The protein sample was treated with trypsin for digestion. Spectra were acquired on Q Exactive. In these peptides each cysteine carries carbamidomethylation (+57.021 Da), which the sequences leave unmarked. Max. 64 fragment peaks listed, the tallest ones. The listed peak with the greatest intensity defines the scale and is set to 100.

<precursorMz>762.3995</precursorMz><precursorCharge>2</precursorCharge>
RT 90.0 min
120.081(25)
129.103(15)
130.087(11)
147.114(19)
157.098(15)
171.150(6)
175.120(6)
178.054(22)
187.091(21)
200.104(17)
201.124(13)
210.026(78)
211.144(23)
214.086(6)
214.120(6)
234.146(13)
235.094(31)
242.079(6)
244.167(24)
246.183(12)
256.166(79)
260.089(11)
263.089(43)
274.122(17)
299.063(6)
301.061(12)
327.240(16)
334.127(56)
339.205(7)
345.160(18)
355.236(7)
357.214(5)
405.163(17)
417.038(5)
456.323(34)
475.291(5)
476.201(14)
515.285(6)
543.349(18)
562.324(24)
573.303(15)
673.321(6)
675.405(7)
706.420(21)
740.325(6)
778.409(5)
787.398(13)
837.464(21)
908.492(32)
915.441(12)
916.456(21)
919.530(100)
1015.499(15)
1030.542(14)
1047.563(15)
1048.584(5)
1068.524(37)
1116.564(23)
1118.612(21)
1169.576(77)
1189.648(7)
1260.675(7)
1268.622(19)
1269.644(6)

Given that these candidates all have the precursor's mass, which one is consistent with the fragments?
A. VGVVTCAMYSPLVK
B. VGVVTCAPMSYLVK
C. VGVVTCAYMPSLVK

Candidate A. b and y ions matched to peaks: 13 for A, 11 for B and 11 for C.

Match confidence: almost certain
Ions assigned: 147.114 y1, 246.183 y2, 456.323 y4, 543.349 y5, 706.420 y6, 837.464 y7, 908.492 y8, 1068.524 y9, 1169.576 y10, 1268.622 y11, 157.098 b2, 256.166 b3, 355.236 b4, 130.087 y1-NH3, 129.103 a2, 327.240 a4, 357.214 internal-GVVT